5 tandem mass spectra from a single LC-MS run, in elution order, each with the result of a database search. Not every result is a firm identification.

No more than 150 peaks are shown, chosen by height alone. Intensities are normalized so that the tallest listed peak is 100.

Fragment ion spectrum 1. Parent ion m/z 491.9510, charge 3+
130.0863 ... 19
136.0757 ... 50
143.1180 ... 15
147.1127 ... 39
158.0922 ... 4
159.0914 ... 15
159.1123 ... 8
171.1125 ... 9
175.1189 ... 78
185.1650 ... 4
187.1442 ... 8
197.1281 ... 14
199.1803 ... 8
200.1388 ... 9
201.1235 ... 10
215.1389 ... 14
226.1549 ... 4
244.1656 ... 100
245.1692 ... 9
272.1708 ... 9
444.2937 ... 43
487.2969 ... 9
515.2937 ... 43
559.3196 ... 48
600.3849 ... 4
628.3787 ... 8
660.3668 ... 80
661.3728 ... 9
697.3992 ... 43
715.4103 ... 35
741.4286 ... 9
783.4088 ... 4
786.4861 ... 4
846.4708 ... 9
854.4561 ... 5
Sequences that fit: {"TRGTVISVTDGIVR": "99%"}
Annotation:
ion	m/z
internal GI-CO	143.1180
b3++	158.0922
internal GI	171.1125
y1	175.1189
internal TV	201.1235
y4	444.2937
a5	487.2969
b5	515.2937
y5	559.3196
a6	600.3849
b6	628.3787
y6	660.3668
y6 isotope	661.3728
b7-H2O	697.3992
b7	715.4103
y7-H2O	741.4286
y8	846.4708

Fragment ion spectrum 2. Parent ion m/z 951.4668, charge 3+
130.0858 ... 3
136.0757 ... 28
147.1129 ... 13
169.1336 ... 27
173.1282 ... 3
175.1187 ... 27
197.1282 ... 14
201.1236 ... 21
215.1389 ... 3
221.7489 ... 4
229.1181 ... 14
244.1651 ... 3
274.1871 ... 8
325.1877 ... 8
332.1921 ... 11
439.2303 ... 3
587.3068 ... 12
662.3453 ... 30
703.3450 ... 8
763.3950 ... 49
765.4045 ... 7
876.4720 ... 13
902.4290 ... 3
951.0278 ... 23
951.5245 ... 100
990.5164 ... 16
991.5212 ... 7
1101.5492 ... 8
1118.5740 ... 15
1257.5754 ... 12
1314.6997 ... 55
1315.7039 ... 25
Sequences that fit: {"VC(+57.02)KDVTVEGSN(+0.98)EFAPVQNLTGSSVGQK at M+1": "75%", "VC(+57.02)KDVTVEGSNEFAPVQNLTGSSVGQK at M+2": "15%"}
Either deamidation, or the instrument picked a heavier isotope.
Annotation (best match):
ion	m/z
y1-NH3	130.0858
y1	147.1129
internal PV-CO	169.1336
internal VT-CO	173.1282
internal PV	197.1282
internal VT	201.1236
internal LT	215.1389
internal VE	229.1181
internal PVQ	325.1877
y3	332.1921
internal PVQN	439.2303
y6-H2O	587.3068
y7	662.3453
b6	703.3450
y8	763.3950
y9	876.4720
y10	990.5164
y10 isotope	991.5212
y11-NH3	1101.5492
y11	1118.5740
y13	1314.6997
y13 isotope	1315.7039

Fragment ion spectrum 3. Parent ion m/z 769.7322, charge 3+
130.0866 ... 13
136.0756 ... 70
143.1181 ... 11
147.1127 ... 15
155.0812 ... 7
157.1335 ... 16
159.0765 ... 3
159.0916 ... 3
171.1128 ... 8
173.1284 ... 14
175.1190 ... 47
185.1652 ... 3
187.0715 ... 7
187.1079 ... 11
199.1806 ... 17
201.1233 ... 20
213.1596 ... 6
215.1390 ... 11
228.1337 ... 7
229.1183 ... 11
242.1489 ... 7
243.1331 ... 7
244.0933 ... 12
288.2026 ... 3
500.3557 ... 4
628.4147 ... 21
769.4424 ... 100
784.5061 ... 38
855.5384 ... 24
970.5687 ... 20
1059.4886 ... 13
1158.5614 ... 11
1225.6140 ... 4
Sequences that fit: {"AALEN(+0.98)LHTGNADQDAGVQIVLR at M+1": "35%", "AALENLHTGN(+0.98)ADQDAGVQIVLR at M+1": "35%", "AALENLHTGNADQ(+0.98)DAGVQIVLR at M+1": "10%", "AALENLHTGNADQDAGVQIVLR at M+2": "5%"}
Either deamidation, or the instrument picked a heavier isotope.
Annotation (best match):
ion	m/z
y1	175.1190
internal AGV	228.1337
internal DAG	244.0933
y2	288.2026
y4	500.3557
y5	628.4147
y7	784.5061
y8	855.5384
y9	970.5687

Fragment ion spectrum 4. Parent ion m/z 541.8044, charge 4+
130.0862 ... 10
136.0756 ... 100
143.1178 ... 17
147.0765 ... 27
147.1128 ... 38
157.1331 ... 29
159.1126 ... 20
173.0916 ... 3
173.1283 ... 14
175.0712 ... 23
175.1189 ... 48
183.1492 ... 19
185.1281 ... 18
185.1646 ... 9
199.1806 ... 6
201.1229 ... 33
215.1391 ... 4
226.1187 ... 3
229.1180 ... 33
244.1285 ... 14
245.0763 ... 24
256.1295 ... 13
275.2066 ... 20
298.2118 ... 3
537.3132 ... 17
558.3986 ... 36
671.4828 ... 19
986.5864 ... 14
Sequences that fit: {"SSVEAN(+0.98)KLYAIDEAIALVKK at M+1": "85%"}
Annotation:
ion	m/z
y1-NH3	130.0862
imm Y	136.0756
a2	147.0765
y1	147.1128
internal AI-CO	157.1331
b2	175.0712
internal AI	185.1281
internal VE-CO	201.1229
internal VE	229.1180
internal N(+0.98)K	244.1285
internal DE	245.0763
b3-H2O	256.1295
y2	275.2066
internal IAL	298.2118
y5	558.3986
y6	671.4828
y9	986.5864

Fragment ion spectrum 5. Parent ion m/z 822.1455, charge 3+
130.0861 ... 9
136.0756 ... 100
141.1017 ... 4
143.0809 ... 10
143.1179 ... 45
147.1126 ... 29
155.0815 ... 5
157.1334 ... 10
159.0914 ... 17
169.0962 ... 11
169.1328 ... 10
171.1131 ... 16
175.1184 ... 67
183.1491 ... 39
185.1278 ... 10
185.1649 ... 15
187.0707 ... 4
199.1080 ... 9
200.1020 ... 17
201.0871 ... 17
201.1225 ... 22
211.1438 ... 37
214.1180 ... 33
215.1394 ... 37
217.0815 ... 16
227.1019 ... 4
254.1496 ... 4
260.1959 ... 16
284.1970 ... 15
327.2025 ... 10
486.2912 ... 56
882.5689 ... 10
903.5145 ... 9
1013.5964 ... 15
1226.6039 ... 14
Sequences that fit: {"AAALN(+0.98)IVPTSTGAARAVSLVLPELK at M+1": "75%"}
Annotation:
ion	m/z
y1-NH3	130.0861
b2	143.0809
y1	147.1126
internal GAA	200.1020
b3	214.1180
y2	260.1959
b4	327.2025
y4	486.2912

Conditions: Protein cleavage by trypsin. The data come from Q Exactive.